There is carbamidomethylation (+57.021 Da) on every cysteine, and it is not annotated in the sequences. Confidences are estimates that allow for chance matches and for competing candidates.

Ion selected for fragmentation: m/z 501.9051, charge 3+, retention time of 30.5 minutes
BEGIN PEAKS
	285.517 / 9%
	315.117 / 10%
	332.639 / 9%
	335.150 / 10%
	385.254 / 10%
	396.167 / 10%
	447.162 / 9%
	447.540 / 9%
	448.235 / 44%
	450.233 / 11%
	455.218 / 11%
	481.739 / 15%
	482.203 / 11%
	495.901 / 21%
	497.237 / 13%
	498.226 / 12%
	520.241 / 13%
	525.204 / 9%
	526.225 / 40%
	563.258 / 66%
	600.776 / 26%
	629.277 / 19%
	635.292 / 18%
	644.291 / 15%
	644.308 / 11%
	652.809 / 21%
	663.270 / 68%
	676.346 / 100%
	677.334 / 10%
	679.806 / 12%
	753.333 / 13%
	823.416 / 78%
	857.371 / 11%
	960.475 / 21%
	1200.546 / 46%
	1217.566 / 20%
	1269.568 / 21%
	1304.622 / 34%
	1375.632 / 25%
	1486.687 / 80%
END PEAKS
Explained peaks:
y2+ +CR	335.150
y3+ +L	448.235
y4+ +D	563.258
y5+ +L	676.346
y6+ +F	823.416
y7+ +H	960.475
y9+ +QE	1217.566
y10+ +S	1304.622
y10++	652.809
y11+ +A	1375.632
y9-NH3+	1200.546
y9-NH3++	600.776
y10-NH3++	644.291
y11-NH3++	679.806
b5-H2O+	526.225
b6-NH3++	332.639
precursor-H2O+++	495.901
int SQEH	482.203
Sequence: QASQEHFLDLCR (confident)
Mods: only the fixed ones
Error: -0.1 ppm
Intensity explained: 60%
Bond coverage: 9 of 11
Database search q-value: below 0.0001
Protein match: site-specific DNA-methyltransferase (adenine-specific) (CCNA_00869, A0A0H3C6H9)
Position in protein: 19-30

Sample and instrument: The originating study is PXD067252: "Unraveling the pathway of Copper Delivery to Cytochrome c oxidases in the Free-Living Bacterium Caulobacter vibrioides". The analysed material came from Caulobacter vibrioides NA1000. Sample conditions: strain: NA1000; material: whole cells. Proteins were proteolysed with trypsin. Instrument: timsTOF Pro.